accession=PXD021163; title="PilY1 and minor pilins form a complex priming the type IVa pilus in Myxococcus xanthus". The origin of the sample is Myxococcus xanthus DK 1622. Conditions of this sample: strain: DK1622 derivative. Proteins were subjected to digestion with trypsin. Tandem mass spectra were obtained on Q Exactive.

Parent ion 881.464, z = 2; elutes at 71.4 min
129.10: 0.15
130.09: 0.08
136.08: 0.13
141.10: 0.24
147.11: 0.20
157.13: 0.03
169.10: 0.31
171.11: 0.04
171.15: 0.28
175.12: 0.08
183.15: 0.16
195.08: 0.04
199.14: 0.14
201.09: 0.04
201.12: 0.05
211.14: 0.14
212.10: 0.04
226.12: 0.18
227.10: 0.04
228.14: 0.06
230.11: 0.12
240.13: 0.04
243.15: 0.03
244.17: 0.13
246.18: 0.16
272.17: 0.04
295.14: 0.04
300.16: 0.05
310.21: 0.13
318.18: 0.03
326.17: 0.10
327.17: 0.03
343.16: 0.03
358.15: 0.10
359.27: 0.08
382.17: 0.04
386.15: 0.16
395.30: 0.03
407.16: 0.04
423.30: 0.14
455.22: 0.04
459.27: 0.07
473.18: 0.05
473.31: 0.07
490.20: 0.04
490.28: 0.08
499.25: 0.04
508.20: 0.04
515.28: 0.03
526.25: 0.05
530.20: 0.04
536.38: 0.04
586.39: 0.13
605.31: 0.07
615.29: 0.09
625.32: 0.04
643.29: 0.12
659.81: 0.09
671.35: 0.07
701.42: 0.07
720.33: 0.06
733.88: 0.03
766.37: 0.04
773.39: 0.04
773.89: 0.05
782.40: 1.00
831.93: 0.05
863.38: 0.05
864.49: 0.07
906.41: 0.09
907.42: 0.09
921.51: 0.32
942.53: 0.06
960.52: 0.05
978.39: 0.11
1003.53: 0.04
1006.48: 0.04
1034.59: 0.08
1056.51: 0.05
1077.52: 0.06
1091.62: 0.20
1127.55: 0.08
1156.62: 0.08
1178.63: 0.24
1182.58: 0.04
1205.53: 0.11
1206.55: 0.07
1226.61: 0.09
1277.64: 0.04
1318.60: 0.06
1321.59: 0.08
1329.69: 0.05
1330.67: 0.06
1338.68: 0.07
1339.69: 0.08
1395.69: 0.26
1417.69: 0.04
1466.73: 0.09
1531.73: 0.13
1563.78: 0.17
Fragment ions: {"y1": 147.11, "y2": 246.18, "y3": 359.27, "y4": 473.31, "y5": 586.39, "y6": 701.42, "y7": 864.49, "y8": 921.51, "y9": 1034.59, "y10": 1091.62, "y11": 1178.63, "y12": 1338.68, "y13": 1395.69, "y14": 1466.73, "y14++": 733.88, "y15": 1563.78, "y15++": 782.40, "y16++": 831.93, "b2": 199.14, "y1-H2O": 129.10, "y1-NH3": 130.09, "y15-H2O++": 773.39, "y15-NH3++": 773.89, "a2": 171.15, "internal PA-CO": 141.10, "internal PA": 169.10, "internal GL": 171.11, "internal PAG": 226.12, "internal LN": 228.14, "internal DLN": 343.16, "internal PAGC(cam)": 386.15, "internal PAGC(cam)S": 473.18, "internal PAGC(cam)SG": 530.20, "immonium Y": 136.08, "y12 isotope": 1339.69}
Rank 1: VVPAGC(cam)SGLGYDLNLVK, probability 99%
Modifications: carbamidomethylation on C6 | Formula: C78H128N20O24S | Calculated mass: 1760.9131 Da | Bond coverage: 16 of 16 | Source protein: HesB/YadR/YfhF family protein (MXAN_2589, Q1D965) | Position in protein: 31-47 | Measured neutral mass: 1760.913 Da
Apparently also in the isolation window: PIVLIVAEQQPDGNLR/2 at m/z 881.50, with y1 175.12, b2 211.14, b3 310.21, b4 423.30, y4 459.27, b5 536.38, y6 671.35, y9 1056.51, y10 1127.55, y11 1226.61